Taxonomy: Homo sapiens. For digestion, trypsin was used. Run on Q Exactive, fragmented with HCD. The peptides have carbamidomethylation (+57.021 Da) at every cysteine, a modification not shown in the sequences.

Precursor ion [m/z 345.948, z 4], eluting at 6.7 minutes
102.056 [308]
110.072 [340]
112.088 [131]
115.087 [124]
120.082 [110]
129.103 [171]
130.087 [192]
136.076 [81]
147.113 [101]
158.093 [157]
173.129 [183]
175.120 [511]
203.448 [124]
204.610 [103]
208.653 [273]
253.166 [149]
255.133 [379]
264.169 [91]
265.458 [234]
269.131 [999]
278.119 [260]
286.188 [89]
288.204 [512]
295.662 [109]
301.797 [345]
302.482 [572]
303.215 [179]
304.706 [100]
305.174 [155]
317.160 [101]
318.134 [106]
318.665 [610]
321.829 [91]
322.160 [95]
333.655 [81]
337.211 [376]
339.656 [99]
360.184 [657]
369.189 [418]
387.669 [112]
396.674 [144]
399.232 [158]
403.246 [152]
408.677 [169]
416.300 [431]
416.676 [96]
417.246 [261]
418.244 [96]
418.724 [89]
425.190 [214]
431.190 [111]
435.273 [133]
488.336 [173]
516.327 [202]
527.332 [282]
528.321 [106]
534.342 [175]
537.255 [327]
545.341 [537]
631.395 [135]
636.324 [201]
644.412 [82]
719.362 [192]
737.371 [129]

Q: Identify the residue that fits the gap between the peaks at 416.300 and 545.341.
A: Observed difference: 129.041. Matching residue: glutamate (E). Residue mass: 129.043.

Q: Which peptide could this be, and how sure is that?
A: HRNEVTVELRK, probability 99%

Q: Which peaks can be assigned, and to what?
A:
Imm-E 102.056
Imm-H 110.072
Imm-R-NH3 112.088
y1-H2O 129.103
y1-NH3 130.087
y1 147.113
b3++ 204.610
y3++ 208.653
y4-H2O++ 264.169
b4++ 269.131
y2-NH3 286.188
y2 303.215
b5++ 318.665
b6-H2O++ 360.184
b6++ 369.189
y3 416.300
b7++ 418.724
y4-H2O 527.332
y4-NH3 528.321
b4 537.255
y4 545.341
b5 636.324
y5 644.412
b6-H2O 719.362
b6 737.371

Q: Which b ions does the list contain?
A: b3, b4, b5, b6 and b7.